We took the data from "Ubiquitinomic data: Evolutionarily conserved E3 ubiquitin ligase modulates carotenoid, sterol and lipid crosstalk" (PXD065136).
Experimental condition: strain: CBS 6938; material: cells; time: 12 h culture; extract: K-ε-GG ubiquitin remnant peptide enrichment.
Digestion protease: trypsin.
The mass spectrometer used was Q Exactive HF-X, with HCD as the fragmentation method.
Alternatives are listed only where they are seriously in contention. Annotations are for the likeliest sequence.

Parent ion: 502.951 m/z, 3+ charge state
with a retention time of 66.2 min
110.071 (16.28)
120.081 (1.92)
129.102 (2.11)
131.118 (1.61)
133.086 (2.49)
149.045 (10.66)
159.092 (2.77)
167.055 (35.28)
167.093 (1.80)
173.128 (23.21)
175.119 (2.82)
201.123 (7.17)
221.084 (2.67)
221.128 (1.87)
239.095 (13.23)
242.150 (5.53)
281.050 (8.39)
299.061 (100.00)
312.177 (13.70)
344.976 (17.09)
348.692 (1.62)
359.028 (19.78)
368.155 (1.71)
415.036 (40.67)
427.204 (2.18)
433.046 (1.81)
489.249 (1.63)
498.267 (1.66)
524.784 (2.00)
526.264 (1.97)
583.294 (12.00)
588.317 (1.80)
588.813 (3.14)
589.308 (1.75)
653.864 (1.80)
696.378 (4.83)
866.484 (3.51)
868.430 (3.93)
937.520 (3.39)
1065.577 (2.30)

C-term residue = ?
R (arginine).

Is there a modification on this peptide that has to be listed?
No, there is none to report.

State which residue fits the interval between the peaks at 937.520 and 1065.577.
The residue matching the gap of 128.057 is glutamine (Q), residue mass 128.059.

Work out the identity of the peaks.
110.071  immonium H
173.128  a2
175.119  y1
201.123  b2
242.150  int. AGL
312.177  y2
348.692  y6²⁺
427.204  y3
524.784  y10-NH3²⁺
583.294  y5
588.317  y11-H2O²⁺
588.813  y11-NH3²⁺
653.864  y12²⁺
696.378  y6
866.484  y8
937.520  y9
1065.577  y10

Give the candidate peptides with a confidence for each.
TVLQQAGLLGVDHR (99%)

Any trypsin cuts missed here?
No missed sites.

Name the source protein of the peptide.
Mitochondrial/chloroplast ribosomal protein S9 (A0A0F7SLX7), residues 504 to 517.

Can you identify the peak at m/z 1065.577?
It is y10 at m/z 1065.577: the last 10 residues (QAGLLGVDHR), charge 1+.